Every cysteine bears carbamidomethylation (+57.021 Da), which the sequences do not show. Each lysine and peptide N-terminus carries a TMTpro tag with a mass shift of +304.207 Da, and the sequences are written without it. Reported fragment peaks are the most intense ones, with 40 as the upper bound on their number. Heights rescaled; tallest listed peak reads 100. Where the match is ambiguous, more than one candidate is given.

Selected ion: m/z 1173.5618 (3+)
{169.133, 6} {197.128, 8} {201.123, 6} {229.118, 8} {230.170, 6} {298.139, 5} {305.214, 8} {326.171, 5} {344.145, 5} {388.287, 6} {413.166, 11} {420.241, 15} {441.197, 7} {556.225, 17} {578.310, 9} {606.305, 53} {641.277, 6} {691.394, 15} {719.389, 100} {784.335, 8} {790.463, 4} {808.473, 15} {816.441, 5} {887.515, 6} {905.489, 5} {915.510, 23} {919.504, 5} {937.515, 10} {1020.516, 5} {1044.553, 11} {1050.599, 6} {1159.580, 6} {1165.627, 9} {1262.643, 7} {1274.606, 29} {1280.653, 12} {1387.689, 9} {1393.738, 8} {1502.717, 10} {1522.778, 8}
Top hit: DGELPVEDDIDLS(+79.97)DVELDDLEKDEL
Match confidence: high
Other candidates: none in contention
Elemental formula: C135[13C]14H239N28[15N]4O62P
Calculated monoisotopic mass: 3517.6621 Da
Precursor error: +0.4 ppm
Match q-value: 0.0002
Source protein: Protein disulfide-isomerase A6 (Pdia6, Q922R8)
Neutral mass: 3517.664 Da
Ions assigned: 169.133 (internal-PV-CO) | 197.128 (internal-PV) | 201.123 (internal-VE-CO) | 229.118 (internal-VE) | 305.214 (intact tag) | 326.171 (internal-PVE) | 344.145 (internal-VED) | 420.241 (b1) | 441.197 (internal-PVED) | 556.225 (internal-PVEDD) | 578.310 (a3) | 606.305 (b3) | 691.394 (a4) | 719.389 (b4) | 790.463 (y4-H2O) | 808.473 (y4) | 816.441 (b5) | 887.515 (a6) | 915.510 (b6) | 919.504 (y5-H2O) | 937.515 (y5) | 1044.553 (b7) | 1050.599 (y6) | 1159.580 (b8) | 1165.627 (y7) | 1262.643 (y8-H2O) | 1274.606 (b9) | 1280.653 (y8) | 1387.689 (b10) | 1393.738 (y9) | 1502.717 (b11) | 1522.778 (y10)

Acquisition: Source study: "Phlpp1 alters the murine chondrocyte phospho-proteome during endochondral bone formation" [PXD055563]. The specimen is from Mus musculus. Conditions of this sample: material: chondrocytes; extract: phosphopeptide enriched (Fe-NTA); fraction: 04. Peptides were produced with trypsin as the protease. Instrument used: Orbitrap Fusion Lumos.